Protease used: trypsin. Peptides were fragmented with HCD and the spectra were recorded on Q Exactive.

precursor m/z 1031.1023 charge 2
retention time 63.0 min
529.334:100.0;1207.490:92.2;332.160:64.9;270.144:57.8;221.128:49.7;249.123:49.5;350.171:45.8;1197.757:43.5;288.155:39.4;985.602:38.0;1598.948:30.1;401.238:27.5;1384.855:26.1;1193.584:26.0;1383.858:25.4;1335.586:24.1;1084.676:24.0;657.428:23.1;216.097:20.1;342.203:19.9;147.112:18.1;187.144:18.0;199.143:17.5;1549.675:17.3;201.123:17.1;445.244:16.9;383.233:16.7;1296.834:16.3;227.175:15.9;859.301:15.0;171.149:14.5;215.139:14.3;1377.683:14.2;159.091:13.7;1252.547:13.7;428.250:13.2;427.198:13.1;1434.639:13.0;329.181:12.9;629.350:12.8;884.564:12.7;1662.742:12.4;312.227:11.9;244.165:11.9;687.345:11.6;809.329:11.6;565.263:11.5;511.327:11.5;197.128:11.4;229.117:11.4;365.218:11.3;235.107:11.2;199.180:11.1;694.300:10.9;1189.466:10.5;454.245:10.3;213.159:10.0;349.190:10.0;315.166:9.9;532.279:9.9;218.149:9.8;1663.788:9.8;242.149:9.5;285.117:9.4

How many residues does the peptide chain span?
Residue count: 19.

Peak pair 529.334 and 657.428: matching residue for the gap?
Observed difference: 128.094. Matching residue: lysine (K). Residue mass: 128.095.

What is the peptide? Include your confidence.
1. TFTISQSVLVTNLKPATIK | 99%

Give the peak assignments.
147.11 is y1 | 529.33 is y5 | 657.43 is y6 | 884.56 is y8 | 985.60 is y9 | 1084.68 is y10 | 1197.76 is y11 | 1296.83 is y12 | 1383.86 is y13 | 1598.95 is y15 | 249.12 is b2 | 350.17 is b3 | 511.33 is y5-H2O | 332.16 is b3-H2O | 445.24 is b4-H2O | 532.28 is b5-H2O | 221.13 is a2 | 187.14 is int(TI-CO) | 197.13 is int(TI-H2O) | 201.12 is int(IS) | 213.16 is int(VL) | 215.14 is int(TI) | 216.10 is int(SQ) | 270.14 is int(PAT) | 312.23 is int(VLV) | 315.17 is int(QSV) | 329.18 is int(ISQ) | 428.25 is int(QSVL) | 1384.86 is y13 isotope